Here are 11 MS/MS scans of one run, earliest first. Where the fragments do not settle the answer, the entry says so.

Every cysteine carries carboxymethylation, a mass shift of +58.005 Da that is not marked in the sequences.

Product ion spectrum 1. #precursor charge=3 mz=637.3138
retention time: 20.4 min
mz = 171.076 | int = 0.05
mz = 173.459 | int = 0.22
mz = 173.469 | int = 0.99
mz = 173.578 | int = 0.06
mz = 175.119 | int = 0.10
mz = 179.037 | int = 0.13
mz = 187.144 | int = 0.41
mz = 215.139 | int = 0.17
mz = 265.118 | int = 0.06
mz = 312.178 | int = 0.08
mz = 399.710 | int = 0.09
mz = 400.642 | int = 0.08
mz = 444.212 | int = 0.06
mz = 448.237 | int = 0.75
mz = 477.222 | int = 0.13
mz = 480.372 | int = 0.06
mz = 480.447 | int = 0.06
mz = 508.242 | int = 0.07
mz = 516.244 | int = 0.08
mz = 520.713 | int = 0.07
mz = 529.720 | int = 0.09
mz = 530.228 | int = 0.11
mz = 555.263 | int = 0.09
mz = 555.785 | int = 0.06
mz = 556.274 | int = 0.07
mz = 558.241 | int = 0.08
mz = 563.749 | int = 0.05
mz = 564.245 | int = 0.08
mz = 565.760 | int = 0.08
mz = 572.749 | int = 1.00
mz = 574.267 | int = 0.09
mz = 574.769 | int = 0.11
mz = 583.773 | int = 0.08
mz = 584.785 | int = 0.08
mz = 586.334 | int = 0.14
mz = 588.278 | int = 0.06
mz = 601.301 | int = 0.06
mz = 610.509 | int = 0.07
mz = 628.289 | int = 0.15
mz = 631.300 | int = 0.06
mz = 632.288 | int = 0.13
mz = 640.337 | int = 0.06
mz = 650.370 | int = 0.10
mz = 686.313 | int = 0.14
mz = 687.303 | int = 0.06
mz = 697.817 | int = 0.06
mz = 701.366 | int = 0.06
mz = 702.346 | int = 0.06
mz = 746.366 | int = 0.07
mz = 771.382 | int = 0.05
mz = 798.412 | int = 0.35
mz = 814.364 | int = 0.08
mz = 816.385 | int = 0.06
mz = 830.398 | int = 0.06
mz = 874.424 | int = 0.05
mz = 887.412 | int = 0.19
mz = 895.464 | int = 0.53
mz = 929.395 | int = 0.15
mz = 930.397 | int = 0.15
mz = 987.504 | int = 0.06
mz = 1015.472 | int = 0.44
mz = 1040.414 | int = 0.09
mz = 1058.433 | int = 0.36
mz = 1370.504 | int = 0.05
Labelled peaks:
448.237: y9++
895.464: y9
1015.472: b13
798.412: y8
887.412: b12
586.334: y6
477.222: b6
175.119: y1
574.267: b7
399.710: y8++
508.242: b13++
444.212: b12++
697.817: b17-NH3++
816.385: b11
701.366: y7
631.300: b8
Matches:
  GAGPGHPGAGGAQPPDSPAGVR	90%
Modifications: none; Error: +0.3 ppm; Bond coverage: 10 of 21; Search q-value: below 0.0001; Measured neutral mass: 1908.920 Da; Residues whose order the peaks leave open: G1-H6, A9-G11, S17-V21

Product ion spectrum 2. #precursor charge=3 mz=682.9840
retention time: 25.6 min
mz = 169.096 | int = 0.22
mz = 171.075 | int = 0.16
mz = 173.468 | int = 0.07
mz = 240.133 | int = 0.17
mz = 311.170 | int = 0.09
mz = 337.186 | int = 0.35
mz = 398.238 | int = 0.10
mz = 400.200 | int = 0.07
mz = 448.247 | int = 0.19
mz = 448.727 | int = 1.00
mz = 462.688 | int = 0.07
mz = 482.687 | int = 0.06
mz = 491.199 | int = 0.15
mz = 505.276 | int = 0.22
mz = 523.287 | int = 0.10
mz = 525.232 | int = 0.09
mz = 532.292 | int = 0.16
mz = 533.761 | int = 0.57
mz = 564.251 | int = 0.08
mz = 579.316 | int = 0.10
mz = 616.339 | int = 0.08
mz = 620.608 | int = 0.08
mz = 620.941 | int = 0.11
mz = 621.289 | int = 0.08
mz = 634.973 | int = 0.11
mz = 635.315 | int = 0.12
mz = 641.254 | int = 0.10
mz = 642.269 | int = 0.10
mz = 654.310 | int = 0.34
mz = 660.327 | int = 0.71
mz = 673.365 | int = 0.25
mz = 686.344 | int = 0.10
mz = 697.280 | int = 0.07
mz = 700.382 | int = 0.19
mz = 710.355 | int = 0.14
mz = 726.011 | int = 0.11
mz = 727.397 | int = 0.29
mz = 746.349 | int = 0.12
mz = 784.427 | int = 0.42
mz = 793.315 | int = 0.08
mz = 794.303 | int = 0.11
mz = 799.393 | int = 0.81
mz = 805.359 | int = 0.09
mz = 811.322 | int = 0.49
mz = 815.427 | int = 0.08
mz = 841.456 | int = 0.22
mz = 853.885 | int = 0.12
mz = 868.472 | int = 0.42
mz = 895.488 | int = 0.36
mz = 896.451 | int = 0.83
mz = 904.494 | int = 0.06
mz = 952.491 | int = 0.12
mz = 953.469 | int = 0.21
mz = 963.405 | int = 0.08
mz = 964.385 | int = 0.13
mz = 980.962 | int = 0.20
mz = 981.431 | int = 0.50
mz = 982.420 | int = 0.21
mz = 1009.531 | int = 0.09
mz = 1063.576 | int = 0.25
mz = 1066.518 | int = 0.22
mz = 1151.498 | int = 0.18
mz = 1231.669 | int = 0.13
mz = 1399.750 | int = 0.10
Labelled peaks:
727.397: y6
621.289: y15+++
Matches:
  ANQWACTMREAEPKPEK	60%
Measured neutral mass: 2045.930 Da

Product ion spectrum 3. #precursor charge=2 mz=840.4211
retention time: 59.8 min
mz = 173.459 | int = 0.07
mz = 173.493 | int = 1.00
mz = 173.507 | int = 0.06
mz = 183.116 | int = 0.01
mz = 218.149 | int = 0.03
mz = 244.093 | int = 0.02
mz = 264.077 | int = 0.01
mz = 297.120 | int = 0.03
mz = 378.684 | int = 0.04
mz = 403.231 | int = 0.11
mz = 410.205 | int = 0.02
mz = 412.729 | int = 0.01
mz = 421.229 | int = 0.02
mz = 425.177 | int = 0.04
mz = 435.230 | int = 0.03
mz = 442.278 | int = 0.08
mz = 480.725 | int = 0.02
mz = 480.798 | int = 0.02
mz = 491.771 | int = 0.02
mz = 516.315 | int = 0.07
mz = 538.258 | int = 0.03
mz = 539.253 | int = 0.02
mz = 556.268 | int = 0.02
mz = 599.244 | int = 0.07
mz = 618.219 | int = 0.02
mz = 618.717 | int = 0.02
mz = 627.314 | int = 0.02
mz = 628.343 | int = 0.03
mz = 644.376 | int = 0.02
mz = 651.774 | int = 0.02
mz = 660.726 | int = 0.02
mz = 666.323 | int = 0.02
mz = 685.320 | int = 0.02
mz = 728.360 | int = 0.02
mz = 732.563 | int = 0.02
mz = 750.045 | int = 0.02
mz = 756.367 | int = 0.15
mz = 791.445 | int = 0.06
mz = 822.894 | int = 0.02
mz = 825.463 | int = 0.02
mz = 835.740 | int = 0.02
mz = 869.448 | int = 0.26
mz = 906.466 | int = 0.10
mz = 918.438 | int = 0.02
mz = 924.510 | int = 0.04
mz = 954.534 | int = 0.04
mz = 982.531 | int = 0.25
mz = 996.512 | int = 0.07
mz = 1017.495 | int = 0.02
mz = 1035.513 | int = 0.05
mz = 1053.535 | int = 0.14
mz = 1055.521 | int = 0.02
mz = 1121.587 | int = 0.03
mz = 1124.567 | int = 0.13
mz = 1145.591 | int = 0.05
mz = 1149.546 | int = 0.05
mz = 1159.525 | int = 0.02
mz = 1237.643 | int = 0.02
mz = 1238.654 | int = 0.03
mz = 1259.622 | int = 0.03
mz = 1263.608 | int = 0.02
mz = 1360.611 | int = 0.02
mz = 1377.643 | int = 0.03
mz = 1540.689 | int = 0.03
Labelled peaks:
1053.535: y11
1124.567: y12
442.278: y4
996.512: y10
425.177: b5-H2O
538.258: b6-H2O
297.120: b4-H2O
628.343: y6
539.253: b6-NH3
666.323: b8-H2O
556.268: b6
627.314: b7
244.093: b3
Matches:
  EGGAQLAGPAAEADPLGR	90%
Modifications: none; Error: +0.1 ppm; Bond coverage: 6 of 17; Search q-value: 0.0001; Measured neutral mass: 1678.828 Da; Residues whose order the peaks leave open: E1-G3, A4-L6, P9-E12, A13-D14, P15-R18
Likely interfering peptide: TSRPENAIIYNNNEDFQIGQAK, 3+, precursor 841.41. Ions: y2 218.149, y4 403.231, y5 516.315, y6 644.376, b7 756.367, y7 791.445, b8 869.448, y8 906.466, b9 982.531, y9 1035.513, b10 1145.591, y12 1377.643

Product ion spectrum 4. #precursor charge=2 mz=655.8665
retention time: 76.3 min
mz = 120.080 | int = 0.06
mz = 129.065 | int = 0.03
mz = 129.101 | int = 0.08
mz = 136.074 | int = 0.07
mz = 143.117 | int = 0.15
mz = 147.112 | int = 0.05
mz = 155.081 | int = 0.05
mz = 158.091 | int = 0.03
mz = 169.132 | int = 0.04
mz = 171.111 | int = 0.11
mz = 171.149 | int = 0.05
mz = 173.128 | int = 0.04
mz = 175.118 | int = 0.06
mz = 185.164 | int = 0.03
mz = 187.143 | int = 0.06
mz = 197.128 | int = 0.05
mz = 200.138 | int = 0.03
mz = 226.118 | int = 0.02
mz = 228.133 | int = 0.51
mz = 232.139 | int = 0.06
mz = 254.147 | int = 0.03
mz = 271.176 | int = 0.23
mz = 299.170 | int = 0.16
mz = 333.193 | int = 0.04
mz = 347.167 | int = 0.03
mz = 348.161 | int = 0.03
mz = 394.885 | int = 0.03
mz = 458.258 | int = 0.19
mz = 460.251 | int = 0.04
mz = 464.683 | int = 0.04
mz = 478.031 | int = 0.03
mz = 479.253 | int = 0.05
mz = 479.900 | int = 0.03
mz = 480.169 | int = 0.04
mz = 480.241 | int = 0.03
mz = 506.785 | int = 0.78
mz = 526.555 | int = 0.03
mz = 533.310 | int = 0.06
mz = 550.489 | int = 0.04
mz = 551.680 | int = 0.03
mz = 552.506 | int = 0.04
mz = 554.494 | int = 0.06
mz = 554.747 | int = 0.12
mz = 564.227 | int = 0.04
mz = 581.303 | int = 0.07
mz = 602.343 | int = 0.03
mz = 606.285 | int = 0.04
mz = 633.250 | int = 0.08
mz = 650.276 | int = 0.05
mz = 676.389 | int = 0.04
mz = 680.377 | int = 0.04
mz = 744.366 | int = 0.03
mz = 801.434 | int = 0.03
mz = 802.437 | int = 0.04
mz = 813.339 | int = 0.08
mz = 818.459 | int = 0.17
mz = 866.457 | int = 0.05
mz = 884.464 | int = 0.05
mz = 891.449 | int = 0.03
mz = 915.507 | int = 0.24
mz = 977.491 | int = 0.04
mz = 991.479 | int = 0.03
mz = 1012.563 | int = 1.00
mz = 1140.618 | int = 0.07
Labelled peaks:
1012.563: y8
506.785: y8++
228.133: b3
915.507: y7
271.176: a4
458.258: y7++
818.459: y6
299.170: b4
143.117: a2
171.111: b2
129.101: y1-H2O
1140.618: y10
120.080: imm. F
533.310: PPPQI internal
147.112: y1
680.377: PPPQIF internal
333.193: y2
802.437: y6-NH3 isotope
801.434: y6-NH3
200.138: a3
129.065: AG internal
226.118: PQ internal
Matches:
  VAGAPPPQIFWK	99%
Modifications: none; Error: +0.1 ppm; Bond coverage: 7 of 11; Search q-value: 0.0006; Measured neutral mass: 1309.718 Da; Residues whose order the peaks leave open: V1-A2, P7-F10

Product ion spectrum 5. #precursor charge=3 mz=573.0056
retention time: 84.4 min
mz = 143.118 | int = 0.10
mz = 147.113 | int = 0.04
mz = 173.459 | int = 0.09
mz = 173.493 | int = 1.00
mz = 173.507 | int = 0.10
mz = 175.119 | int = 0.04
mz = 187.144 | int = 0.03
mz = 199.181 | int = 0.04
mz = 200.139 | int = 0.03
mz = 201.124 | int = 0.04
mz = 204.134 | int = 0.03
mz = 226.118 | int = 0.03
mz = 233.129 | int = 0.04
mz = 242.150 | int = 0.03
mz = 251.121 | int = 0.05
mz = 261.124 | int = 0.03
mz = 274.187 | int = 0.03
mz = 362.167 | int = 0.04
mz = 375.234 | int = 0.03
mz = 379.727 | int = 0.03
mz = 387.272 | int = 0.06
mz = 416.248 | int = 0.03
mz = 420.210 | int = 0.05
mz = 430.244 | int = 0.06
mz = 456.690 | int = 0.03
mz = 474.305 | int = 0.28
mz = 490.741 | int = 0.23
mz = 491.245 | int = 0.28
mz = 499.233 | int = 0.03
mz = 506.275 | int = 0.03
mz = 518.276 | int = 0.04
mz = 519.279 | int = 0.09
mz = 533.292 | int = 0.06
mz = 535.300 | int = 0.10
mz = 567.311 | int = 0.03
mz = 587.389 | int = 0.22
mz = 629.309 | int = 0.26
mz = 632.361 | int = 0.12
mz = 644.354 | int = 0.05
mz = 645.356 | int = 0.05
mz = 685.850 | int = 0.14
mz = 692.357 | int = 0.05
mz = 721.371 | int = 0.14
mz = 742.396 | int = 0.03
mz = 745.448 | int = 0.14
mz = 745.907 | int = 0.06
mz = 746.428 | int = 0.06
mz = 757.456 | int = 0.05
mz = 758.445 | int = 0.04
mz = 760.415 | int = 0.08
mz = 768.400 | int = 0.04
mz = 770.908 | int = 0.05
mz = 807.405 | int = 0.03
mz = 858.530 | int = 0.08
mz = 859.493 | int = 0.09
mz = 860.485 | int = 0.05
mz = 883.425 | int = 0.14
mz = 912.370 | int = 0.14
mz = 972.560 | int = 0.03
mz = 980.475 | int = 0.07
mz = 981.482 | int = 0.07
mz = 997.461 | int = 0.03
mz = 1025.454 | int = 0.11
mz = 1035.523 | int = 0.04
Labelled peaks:
745.448: y7
632.361: b6
535.300: b5
859.493: b8
858.530: y8
760.415: b7
533.292: y5
430.244: b8++
420.210: y4
147.113: y1
518.276: b5-NH3
742.396: b7-H2O
204.134: y2
972.560: b9
Matches:
  LHQGVPQVLIVITDGK	99%
Modifications: none; Error: +0.9 ppm; Bond coverage: 9 of 15; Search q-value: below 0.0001; Measured neutral mass: 1715.995 Da; Residues whose order the peaks leave open: L1-V5, I10-V11, T13-D14

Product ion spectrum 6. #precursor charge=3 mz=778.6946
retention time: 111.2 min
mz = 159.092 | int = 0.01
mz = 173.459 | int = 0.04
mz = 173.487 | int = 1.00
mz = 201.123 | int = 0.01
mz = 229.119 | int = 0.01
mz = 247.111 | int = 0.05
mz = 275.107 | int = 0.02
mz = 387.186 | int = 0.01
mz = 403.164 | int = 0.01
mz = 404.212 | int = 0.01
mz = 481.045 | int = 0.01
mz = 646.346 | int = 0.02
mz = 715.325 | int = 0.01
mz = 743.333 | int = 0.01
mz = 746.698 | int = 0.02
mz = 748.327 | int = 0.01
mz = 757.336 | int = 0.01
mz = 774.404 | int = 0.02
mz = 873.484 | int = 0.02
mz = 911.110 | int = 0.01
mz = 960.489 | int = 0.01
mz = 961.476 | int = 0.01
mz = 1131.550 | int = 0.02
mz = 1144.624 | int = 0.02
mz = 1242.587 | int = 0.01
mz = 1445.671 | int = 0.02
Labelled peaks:
247.111: a2
774.404: y6
275.107: b2
1131.550: y9
646.346: y5
1445.671: y12
960.489: y7
404.212: y3
1242.587: y10-NH3
387.186: y3-NH3
159.092: imm. W
Matches:
  CIVSEWIGEQGNWQEIQEK	90%
Modifications: only the fixed ones; Error: -0.6 ppm; Bond coverage: 7 of 18; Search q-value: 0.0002; Measured neutral mass: 2333.062 Da; Residues whose order the peaks leave open: C1-I2, V3-I7, G8-Q10, G11-N12, E15-I16, Q17-K19

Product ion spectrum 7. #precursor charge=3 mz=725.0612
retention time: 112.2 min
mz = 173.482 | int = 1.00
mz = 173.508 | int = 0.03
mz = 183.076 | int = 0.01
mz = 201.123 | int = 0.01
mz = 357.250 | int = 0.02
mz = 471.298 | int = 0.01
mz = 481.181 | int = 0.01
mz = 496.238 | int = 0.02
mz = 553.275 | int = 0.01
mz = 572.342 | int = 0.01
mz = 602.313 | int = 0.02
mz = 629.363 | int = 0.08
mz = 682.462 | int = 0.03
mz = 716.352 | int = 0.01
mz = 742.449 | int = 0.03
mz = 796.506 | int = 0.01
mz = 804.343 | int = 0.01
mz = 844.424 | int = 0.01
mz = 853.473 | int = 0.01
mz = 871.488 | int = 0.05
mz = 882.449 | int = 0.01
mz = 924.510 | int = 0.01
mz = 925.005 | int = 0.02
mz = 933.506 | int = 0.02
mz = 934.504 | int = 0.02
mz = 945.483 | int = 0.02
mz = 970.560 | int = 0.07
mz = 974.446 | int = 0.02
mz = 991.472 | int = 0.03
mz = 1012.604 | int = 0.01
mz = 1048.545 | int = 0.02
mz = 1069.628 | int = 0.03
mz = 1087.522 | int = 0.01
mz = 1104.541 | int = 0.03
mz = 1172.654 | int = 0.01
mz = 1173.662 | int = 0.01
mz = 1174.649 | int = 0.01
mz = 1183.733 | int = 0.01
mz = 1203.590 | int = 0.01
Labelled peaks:
629.363: y6
970.560: y9
871.488: y8
742.449: y7
991.472: b9
1104.541: b10
1069.628: y10
357.250: y3
974.446: b9-NH3
572.342: y5
1087.522: b10-NH3
853.473: y8-H2O
844.424: b8
471.298: y4
Matches:
  AVFNGLNQM(+15.99)IVVELGTNPLK	99%
Modifications: oxidation on M9; Error: +0.2 ppm; Bond coverage: 10 of 19; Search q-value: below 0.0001; Measured neutral mass: 2172.162 Da; Residues whose order the peaks leave open: A1-Q8, P18-K20

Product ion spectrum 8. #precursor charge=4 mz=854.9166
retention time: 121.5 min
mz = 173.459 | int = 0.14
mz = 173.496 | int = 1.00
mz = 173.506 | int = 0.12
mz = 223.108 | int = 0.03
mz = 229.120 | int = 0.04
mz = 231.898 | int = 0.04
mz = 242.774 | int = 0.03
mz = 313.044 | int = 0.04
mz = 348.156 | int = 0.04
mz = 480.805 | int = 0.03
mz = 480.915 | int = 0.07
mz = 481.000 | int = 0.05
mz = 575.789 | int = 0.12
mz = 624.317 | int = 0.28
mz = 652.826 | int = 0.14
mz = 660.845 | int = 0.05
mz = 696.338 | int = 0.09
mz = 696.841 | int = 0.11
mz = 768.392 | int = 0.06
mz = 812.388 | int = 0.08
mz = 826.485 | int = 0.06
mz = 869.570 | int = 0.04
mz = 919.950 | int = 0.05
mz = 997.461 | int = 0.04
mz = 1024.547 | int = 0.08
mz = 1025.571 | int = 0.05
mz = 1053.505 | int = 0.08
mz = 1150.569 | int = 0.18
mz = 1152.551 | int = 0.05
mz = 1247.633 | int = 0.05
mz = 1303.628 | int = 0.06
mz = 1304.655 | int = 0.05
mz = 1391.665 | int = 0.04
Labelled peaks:
624.317: y11++
1150.569: y10
652.826: y12++
575.789: y10++
696.841: y13++ isotope
696.338: y13++
1053.505: y9
812.388: b7
1304.655: y12
1247.633: y11
1391.665: y13
348.156: FEA internal
223.108: a2
Matches:
  SYIEGYVPSQADVAVFEAVSGPPPADLCHALR	60%
Measured neutral mass: 3415.637 Da

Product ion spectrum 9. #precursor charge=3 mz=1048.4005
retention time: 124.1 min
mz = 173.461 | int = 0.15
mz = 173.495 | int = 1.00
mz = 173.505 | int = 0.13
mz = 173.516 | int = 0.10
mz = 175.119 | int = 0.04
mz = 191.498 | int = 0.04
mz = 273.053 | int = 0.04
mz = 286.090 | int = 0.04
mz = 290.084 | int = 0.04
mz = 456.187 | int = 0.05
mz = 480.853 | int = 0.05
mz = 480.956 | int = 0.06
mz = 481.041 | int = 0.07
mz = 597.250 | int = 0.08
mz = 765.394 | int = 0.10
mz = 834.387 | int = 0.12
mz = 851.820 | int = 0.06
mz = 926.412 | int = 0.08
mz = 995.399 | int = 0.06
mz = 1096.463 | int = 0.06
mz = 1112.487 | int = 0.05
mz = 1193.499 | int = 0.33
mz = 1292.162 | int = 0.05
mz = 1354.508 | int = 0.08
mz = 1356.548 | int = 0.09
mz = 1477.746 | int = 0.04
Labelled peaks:
1193.499: y10
834.387: y7
765.394: b7
1356.548: b11
597.250: y10++
1354.508: y11
926.412: b8
995.399: y8
1096.463: y9
1112.487: b9
456.187: PGWD internal
Matches:
  VPGWDPLCWDECQGSCPTCSEDNLEK	90%
Modifications: only the fixed ones; Error: -0.9 ppm; Bond coverage: 9 of 25; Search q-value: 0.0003; Measured neutral mass: 3142.180 Da; Residues whose order the peaks leave open: V1-L7, D10-E11, C12-S15, S20-K26

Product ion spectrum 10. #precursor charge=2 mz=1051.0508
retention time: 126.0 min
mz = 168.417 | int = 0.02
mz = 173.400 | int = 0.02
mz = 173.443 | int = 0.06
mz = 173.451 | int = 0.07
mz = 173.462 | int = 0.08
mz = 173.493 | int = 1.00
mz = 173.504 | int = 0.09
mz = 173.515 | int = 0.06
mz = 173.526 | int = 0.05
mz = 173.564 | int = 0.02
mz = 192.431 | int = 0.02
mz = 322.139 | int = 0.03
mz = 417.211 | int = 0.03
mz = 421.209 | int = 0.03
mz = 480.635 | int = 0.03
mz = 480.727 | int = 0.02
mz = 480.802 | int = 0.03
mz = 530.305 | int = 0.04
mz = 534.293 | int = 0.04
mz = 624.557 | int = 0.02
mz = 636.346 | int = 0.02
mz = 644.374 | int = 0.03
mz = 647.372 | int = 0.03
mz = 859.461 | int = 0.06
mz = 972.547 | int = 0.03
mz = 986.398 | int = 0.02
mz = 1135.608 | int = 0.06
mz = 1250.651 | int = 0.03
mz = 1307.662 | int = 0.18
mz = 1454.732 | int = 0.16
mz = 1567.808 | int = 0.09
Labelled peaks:
1307.662: y12
1454.732: y13
1567.808: y14
859.461: y8
1135.608: y10
534.293: b5
1250.651: y11
972.547: y9
322.139: SYA internal
644.374: y6
647.372: b6
421.209: b4
Matches:
  VSYALLFGDYLSQNIQAAK	99%
Modifications: none; Error: -1.0 ppm; Bond coverage: 9 of 18; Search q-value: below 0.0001; Measured neutral mass: 2100.087 Da; Residues whose order the peaks leave open: V1-A4, S12-Q13, N14-K19

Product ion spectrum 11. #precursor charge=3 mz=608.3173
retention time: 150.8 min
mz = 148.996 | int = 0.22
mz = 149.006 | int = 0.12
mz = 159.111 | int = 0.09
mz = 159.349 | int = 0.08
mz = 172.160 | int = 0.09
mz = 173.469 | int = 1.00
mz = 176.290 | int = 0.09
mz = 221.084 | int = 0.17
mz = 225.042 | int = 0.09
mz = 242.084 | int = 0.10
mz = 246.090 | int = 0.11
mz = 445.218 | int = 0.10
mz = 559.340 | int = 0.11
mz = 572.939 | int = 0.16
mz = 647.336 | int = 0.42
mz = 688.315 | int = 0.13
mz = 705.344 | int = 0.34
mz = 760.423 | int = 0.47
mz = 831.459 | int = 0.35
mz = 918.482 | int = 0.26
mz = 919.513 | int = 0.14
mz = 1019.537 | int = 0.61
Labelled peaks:
1019.537: y10
760.423: y7
647.336: y6
831.459: y8
705.344: b6
918.482: y9
688.315: b6-NH3
246.090: b2
Matches:
  MNLFQAVTSALDNSLAK	90%
Modifications: none; Error: +0.3 ppm; Bond coverage: 7 of 16; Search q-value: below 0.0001; Measured neutral mass: 1821.930 Da; Residues whose order the peaks leave open: M1-N2, L3-A6, D12-K17

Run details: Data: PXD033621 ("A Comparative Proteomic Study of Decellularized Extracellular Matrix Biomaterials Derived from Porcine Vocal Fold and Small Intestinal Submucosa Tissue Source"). The biological source of the sample is Sus scrofa. The sample: material: vocal fold; treatment: decellularized. Enzymatic digestion was performed using trypsin. Which instrument? Orbitrap Fusion.